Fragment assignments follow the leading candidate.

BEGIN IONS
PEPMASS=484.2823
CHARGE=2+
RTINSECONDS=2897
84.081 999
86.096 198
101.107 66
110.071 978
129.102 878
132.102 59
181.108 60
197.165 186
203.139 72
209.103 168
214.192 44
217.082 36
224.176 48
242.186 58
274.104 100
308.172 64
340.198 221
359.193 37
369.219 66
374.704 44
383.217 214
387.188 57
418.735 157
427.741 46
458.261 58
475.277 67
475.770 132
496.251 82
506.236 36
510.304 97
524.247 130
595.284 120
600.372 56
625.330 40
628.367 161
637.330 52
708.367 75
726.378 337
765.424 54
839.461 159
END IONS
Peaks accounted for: 132.102 y1 +L | 203.139 y2 +A | 340.198 y3 +H | 510.304 y5 +GL | 625.330 y6 +D | 726.378 y7 +T | 839.461 y8 +I | 242.186 b2 +KI | 458.261 b4 +TD | 628.367 b6 +GL | 765.424 b7 +H | 383.217 b7^2 | 418.735 b8^2 +A | 708.367 y7-H2O | 224.176 b2-H2O | 374.704 b7-NH3^2 | 101.107 a1 | 214.192 a2 | 600.372 a6 | 475.277 p-H2O^2 | 475.770 p-NH3^2 | 181.108 internal-HA-CO | 209.103 internal-HA | 217.082 internal-TD | 274.104 internal-TDG | 308.172 internal-GLH | 387.188 internal-ITDG | 84.081 imm. K-NH3 | 86.096 imm. L/I | 110.071 imm. H
Candidates:
1) KITDGLHAL - 0.99
Elemental formula: C43H74N12O13 | Calculated mass: 966.5498 Da | Precursor error: +0.2 ppm | Bonds covered: 7 of 8 | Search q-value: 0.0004 | Organism: Homo sapiens | Order not fixed by the main ion series: G5-L6

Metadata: Material from Homo sapiens was analysed. The sample: run type: fraction series; strain: SK-N-MC expressing HLA-A*02:01; material: cells; health: Ewing sarcoma; treatment: interferon gamma; dose: 100 IU/mL; time: 24 h; extract: HLA class I peptides (bb7.2 immunoprecipitation); fraction: 8. Protease digestion: not performed. Spectra were recorded on Orbitrap Fusion using HCD fragmentation.